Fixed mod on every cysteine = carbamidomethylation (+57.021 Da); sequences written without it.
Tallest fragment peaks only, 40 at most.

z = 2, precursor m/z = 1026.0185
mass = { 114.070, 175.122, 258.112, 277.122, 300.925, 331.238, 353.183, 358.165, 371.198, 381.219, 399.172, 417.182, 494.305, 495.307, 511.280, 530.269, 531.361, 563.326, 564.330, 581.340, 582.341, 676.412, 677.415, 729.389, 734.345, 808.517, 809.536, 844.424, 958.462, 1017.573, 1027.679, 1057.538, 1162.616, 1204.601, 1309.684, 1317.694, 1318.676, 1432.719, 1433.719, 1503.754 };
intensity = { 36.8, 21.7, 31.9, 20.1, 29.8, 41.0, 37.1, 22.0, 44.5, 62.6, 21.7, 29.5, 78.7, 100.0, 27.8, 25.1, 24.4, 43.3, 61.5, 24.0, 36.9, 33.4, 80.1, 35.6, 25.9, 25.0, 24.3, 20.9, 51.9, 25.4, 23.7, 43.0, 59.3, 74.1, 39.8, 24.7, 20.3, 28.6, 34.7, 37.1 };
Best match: EFASLADIFVNDAFGAAHR (prob. 0.99)
Modifications: none
Molecular formula: C93H135N25O28
Calculated monoisotopic mass: 2049.9908 Da
Intensity explained: 33%
Bond coverage: 11 of 18
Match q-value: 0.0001
Observed mass: 2050.022 Da
Order not fixed by the main ion series: E1-F2, A3-L5, A13-F14, G15-H18
Peak labels:
- 175.12: y1 +R
- 511.28: y5
- 729.39: y7 +AF
- 844.42: y8 +D
- 958.46: y9 +N
- 1057.54: y10 +V
- 1204.60: y11 +F
- 1317.69: y12 +I
- 1432.72: y13 +D
- 1503.75: y14 +A
- 277.12: b2 +EF
- 734.35: b7
- 417.18: b4-H2O
- 530.27: b5-H2O
- 1433.72: y13 13C

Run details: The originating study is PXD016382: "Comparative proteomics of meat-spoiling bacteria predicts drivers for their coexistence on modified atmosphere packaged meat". The enzyme used for digestion was trypsin. Peptides were fragmented with HCD and the spectra were recorded on Q Exactive HF-X.